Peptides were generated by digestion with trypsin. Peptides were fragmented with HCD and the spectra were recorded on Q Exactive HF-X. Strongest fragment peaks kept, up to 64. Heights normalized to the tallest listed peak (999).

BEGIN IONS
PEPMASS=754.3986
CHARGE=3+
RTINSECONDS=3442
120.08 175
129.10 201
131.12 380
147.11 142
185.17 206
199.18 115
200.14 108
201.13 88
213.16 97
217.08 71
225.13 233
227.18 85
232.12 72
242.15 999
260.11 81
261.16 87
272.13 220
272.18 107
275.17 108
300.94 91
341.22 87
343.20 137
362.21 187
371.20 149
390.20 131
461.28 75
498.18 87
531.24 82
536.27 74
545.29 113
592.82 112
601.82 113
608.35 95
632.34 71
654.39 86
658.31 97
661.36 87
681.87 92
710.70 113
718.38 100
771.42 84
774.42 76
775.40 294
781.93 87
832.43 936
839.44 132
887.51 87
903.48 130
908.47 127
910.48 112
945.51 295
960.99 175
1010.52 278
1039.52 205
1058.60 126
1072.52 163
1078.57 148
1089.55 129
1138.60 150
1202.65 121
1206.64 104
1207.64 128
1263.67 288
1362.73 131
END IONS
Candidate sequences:
1. IQVDGADSLVGQGIHYFVTNK	0.99
Formula: C101H157N27O32
Explained intensity: 44%
Species: Leuconostoc gelidum
Measured neutral mass: 2260.174 Da
Residues whose order the peaks leave open: I1-Q2, G5-A6, S8-L9, G13-I14
Assignments:
* 120.08 = immonium F
* 129.10 = y1-H2O
* 147.11 = y1
* 225.13 = b2-NH3
* 242.15 = b2
* 261.16 = y2
* 272.13 = int. VDG
* 341.22 = b3
* 362.21 = y3
* 461.28 = y4
* 608.35 = y5
* 632.34 = y11++
* 681.87 = y12++
* 771.42 = y6
* 781.93 = y14++
* 839.44 = y15++
* 903.48 = y17++
* 908.47 = y7
* 960.99 = y18++
* 1010.52 = y19++
* 1078.57 = y9
* 1206.64 = y10
* 1207.64 = y10 13C
* 1263.67 = y11
* 1362.73 = y12
Probably co-isolated: QMAAFKPDTVILLGGGSALDAGK (3+), giving b2 260.11, y3 275.17, y4 390.20, y7 661.36, y8 718.38, y9 775.40, y10 832.43, y11 945.51, y12 1058.60, b10 1089.55, b11 1202.65